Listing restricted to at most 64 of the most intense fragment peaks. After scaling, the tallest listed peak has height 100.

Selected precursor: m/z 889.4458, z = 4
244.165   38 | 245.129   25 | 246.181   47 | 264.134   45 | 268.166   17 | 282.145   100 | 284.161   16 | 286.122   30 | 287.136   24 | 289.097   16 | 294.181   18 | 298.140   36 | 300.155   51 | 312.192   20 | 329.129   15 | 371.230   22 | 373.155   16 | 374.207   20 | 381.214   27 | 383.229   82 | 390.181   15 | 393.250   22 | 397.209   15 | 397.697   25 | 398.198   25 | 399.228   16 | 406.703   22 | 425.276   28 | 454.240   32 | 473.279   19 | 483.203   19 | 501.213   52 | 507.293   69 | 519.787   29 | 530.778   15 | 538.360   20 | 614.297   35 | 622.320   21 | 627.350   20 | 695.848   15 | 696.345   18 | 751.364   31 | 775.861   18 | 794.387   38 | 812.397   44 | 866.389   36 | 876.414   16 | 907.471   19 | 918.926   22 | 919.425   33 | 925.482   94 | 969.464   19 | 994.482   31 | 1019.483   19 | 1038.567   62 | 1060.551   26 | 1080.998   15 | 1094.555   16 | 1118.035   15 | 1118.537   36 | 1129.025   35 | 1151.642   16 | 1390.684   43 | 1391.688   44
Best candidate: unidentified

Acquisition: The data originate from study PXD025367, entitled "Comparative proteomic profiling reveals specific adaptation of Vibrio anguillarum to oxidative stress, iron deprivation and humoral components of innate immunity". Proteins were digested with trypsin. Spectra were acquired by HCD fragmentation; the instrument was Q Exactive.